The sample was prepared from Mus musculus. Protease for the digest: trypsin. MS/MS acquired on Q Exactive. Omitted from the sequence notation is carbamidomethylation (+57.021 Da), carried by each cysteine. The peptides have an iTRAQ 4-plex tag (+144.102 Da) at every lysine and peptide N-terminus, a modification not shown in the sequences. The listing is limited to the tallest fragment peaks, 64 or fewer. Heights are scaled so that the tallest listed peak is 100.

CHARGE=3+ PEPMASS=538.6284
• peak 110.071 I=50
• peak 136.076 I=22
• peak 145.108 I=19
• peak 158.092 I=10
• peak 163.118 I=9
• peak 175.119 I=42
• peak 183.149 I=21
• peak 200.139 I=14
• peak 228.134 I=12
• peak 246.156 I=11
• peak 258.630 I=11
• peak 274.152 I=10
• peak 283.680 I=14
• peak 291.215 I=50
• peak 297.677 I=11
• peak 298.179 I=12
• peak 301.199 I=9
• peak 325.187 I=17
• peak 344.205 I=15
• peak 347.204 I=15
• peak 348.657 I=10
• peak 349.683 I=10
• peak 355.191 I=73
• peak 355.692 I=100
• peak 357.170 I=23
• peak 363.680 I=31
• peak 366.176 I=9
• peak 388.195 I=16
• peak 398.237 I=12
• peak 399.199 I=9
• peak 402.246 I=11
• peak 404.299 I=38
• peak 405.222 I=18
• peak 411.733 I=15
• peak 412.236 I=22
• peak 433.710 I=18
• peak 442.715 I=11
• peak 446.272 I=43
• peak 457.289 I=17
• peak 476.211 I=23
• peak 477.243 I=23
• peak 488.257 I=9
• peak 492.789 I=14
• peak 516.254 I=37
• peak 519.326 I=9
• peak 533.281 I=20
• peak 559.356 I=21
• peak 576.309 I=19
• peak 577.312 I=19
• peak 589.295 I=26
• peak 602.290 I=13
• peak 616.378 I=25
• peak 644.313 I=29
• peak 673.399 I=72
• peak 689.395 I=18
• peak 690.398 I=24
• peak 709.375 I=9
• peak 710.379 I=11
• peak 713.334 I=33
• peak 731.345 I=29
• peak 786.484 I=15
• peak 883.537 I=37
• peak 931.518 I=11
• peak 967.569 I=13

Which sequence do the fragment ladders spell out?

Precursor (3+) at m/z 538.6284: neutral mass 1612.863 Da.

Take water plus a proton (19.018) as the start and read the y series from the C-terminus:
y1 175.119: +156.101 = R
y2 246.156: +71.037 = A
y3 347.204: +101.048 = T
y4 446.272: +99.068 = V
y5 559.356: +113.084 = L/I
y6 673.399: +114.043 = N
y7 786.484: +113.085 = L/I
y8 883.537: +97.053 = P
Whole peptide (MH+) minus the last y ion: 730.33 = unidentified residues

b ladder, read from the N-terminal end, beginning with a proton (1.007):
b1 274.152: +273.145 = E with the terminal +144.10
b2 388.195: +114.043 = N
b3 516.254: +128.059 = Q
b4 644.313: +128.059 = Q
b5 731.345: +87.032 = S

Matched to ENQQSPINIVTAR, 1612.865 Da calc. The mass differences alone cannot distinguish L from I.

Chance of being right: 0.99
Fragment matches: [(175.119, "y1"), (246.156, "y2"), (347.204, "y3"), (446.272, "y4"), (559.356, "y5"), (673.399, "y6"), (786.484, "y7"), (883.537, "y8"), (274.152, "b1"), (388.195, "b2"), (516.254, "b3"), (644.313, "b4"), (731.345, "b5"), (158.092, "y1-NH3"), (713.334, "b5-H2O"), (488.257, "a3"), (298.179, "int. SPI"), (325.187, "int. PIN"), (145.108, "intact tag")]